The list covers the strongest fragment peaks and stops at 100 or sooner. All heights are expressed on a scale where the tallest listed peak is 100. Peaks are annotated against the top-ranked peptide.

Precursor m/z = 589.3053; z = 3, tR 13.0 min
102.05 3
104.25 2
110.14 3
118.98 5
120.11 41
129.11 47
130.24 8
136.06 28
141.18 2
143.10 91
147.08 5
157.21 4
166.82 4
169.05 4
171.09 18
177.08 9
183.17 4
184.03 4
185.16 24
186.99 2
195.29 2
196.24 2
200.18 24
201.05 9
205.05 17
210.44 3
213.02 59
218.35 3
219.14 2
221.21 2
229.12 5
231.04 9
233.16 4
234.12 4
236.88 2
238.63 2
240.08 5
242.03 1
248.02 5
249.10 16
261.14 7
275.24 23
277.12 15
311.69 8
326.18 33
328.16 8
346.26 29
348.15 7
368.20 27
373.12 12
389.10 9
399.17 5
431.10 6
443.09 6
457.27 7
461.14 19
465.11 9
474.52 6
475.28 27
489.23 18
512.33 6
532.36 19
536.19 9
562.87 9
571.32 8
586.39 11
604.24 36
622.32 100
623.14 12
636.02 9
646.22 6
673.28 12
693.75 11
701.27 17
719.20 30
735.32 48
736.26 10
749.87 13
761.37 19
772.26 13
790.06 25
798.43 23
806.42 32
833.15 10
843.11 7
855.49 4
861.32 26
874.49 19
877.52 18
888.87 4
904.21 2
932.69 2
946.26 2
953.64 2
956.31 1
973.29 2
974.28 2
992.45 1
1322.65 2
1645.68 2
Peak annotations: 147.08 y1 | 275.24 y2 | 346.26 y3 | 475.28 y4 | 622.32 y5 | 311.69 y5++ | 735.32 y6 | 368.20 y6++ | 806.42 y7 | 877.52 y8 | 992.45 y9 | 636.02 y11++ | 749.87 y13++ | 798.43 y14++ | 171.09 b2 | 646.22 b12++ | 129.11 y1-H2O | 328.16 y3-H2O | 457.27 y4-H2O | 143.10 a2 | 240.08 a3 | 120.11 immonium F | 136.06 immonium Y | 623.14 y5 isotope | 736.26 y6 isotope
Hits:
* GIPDLYDDAAIFEAKK, probability 0.99
PTMs: none; Elemental formula: C81H124N18O26; Theoretical neutral mass: 1764.8934 Da; Error: +0.4 ppm; Share of listed intensity explained: 47%; Cleavages seen: 12 of 15; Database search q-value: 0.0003; Precursor neutral mass: 1764.894 Da; Stretches of unproven order: G1-I2, D4-L5, Y6-D7

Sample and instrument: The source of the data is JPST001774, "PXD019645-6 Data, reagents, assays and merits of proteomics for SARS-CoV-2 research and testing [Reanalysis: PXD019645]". Digestion was done with trypsin. Instrument | Orbitrap Fusion Lumos. Fragment tolerance: 0.5 m/z.